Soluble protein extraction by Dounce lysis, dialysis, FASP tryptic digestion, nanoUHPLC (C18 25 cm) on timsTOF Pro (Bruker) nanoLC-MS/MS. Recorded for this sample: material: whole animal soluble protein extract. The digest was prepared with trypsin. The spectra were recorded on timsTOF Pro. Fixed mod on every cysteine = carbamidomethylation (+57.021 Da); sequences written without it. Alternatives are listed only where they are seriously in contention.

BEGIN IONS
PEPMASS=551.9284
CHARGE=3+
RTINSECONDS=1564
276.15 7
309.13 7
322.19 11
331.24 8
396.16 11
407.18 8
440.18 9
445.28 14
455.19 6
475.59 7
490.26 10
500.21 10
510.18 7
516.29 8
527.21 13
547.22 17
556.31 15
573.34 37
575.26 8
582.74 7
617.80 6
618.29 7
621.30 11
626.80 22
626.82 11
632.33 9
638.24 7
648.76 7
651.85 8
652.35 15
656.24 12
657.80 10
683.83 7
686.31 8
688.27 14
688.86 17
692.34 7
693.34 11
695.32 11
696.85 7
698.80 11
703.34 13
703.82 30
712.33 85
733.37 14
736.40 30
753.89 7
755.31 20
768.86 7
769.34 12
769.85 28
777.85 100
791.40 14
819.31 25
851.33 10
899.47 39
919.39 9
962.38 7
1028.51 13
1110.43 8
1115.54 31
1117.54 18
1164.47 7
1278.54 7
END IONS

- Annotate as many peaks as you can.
  331.24 = y3, 445.28 = y4, 573.34 = y5, 736.40 = y6, 899.47 = y7, 1028.51 = y8, 1115.54 = y9, 626.80 = y10++, 683.83 = y11++, 712.33 = y12++, 777.85 = y13++, 755.31 = b7, 556.31 = y5-NH3, 617.80 = y10-H2O++, 618.29 = y10-NH3++, 703.34 = y12-H2O++, 703.82 = y12-NH3++, 768.86 = y13-H2O++, 769.34 = y13-NH3++, 309.13 = internal GNH, 396.16 = internal GNHS, 455.19 = internal YYQ

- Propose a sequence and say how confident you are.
  VMGNHSEYYQNALK [confident, 99%]

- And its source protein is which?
  26S proteasome non-ATPase regulatory subunit 13 (EDS130_LOCUS13515, A0A814EZN9, Adineta ricciae), residues 166 to 179 (not unique: other genes encoding it, 18).